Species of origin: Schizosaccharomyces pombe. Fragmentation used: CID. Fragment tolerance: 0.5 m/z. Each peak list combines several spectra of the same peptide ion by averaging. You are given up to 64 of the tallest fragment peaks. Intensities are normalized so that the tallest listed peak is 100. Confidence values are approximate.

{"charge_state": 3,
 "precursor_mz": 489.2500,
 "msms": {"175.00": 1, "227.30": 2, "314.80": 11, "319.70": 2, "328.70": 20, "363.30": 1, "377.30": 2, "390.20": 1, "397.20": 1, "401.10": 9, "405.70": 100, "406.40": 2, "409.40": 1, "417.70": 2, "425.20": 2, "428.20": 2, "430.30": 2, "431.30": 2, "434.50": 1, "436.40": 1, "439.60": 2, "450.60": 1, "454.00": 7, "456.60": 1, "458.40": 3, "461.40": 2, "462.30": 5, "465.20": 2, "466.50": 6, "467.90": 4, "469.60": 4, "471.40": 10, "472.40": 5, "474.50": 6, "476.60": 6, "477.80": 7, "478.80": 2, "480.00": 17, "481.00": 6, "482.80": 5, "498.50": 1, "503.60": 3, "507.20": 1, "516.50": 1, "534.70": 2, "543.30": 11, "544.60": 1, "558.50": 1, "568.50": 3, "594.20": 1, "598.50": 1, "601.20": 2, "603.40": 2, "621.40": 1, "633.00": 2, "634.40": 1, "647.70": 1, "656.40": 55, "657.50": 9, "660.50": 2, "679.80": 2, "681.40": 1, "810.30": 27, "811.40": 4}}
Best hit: NSIEVLVEEMFR
Conf.: 0.85
Lower-ranked matches: n/a
PTMs: none
Monoisotopic mass: 1464.7283 Da
Explained intensity: 58%
Bonds covered: 2 of 11
Stretches of unproven order: N1-V5, V7-R12
Fragment ions: y6 = 810.30, y6^2 = 405.70, y7^2 = 462.30, b5 = 543.30, b6 = 656.40, b6^2 = 328.70, b6 iso1 = 657.50, y6 iso1 = 811.40